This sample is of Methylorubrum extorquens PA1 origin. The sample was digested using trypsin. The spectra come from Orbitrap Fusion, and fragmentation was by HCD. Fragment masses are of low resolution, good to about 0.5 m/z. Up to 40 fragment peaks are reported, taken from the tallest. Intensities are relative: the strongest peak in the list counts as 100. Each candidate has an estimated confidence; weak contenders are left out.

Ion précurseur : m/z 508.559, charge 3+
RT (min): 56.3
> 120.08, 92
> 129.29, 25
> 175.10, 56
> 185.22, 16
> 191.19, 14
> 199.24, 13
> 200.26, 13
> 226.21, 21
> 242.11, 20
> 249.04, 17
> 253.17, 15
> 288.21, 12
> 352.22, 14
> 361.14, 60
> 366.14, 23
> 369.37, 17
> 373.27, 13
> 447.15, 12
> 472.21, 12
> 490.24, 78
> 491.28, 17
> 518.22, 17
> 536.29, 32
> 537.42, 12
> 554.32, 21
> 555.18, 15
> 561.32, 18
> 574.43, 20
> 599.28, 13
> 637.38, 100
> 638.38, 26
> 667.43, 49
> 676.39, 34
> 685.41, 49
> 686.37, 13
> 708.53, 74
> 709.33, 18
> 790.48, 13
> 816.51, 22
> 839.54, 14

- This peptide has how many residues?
  Residue count: 13.

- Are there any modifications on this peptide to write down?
  Modifications to report: none.

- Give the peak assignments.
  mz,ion
175.10,y1
361.14,y3
490.24,y4
637.38,y5
708.53,y6
839.54,y7
536.29,y9²⁺
253.17,b2
366.14,b3
554.32,b5
685.41,b6
816.51,b7
518.22,b9²⁺
472.21,y4-H2O
120.08,Imm-F
491.28,y4 isotope
638.38,y5 isotope
686.37,b6 isotope
709.33,y6 isotope

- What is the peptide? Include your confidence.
  DHLSTMMAFEADR (confident, 99%)

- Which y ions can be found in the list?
  y1, y3, y4, y5, y6, y7 and y9.

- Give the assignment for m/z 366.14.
  The ion b3 gives the peak at m/z 366.14; it corresponds to the first 3 residues (DHL), charge 1+.

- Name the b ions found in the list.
  b2, b3, b5, b6, b7 and b9.

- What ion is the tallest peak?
  The annotation at m/z 637.38 is y5, which stands for the last 5 residues (FEADR), charge 1+.